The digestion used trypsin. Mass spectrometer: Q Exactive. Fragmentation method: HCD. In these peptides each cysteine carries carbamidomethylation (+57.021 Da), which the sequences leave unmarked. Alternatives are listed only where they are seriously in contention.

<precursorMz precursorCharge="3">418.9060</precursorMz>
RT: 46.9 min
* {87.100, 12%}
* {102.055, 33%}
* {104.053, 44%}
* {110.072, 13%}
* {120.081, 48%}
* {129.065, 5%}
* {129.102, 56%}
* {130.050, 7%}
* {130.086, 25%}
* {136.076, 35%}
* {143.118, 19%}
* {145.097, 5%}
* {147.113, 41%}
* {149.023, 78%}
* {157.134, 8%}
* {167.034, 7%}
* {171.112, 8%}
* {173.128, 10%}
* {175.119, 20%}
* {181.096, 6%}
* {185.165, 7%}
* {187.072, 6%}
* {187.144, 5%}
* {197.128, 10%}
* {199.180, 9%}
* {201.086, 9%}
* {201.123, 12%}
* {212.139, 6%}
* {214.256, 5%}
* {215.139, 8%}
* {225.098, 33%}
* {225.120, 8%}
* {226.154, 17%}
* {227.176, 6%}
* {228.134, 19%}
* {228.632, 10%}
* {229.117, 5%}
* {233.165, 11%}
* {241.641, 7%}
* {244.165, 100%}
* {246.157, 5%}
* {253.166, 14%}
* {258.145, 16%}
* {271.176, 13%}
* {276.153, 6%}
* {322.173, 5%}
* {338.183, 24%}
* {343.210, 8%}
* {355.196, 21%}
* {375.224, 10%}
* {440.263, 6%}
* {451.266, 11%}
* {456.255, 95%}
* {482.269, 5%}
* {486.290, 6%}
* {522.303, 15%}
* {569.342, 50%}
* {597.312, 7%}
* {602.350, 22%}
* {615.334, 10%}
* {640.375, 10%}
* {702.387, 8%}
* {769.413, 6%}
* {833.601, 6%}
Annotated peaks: 147.113 (y1) | 244.165 (y2) | 486.290 (y4) | 615.334 (y5) | 456.255 (b4) | 228.632 (b4^2) | 569.342 (b5) | 640.375 (b6) | 769.413 (b7) | 129.102 (y1-H2O) | 130.086 (y1-NH3) | 226.154 (y2-H2O) | 355.196 (y3-H2O) | 253.166 (b2-NH3) | 102.055 (imm E)
Putative peptide: LRADLAELEPK
Confidence: confident, 99%
Competing matches: n/a
Modified residues: none; Formula: C55H95N15O18; Theoretical neutral mass: 1253.6980 Da; Error: -1.4 ppm; Explained intensity: 43%; Bond coverage: 6 of 10; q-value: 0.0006; Observed mass: 1253.696 Da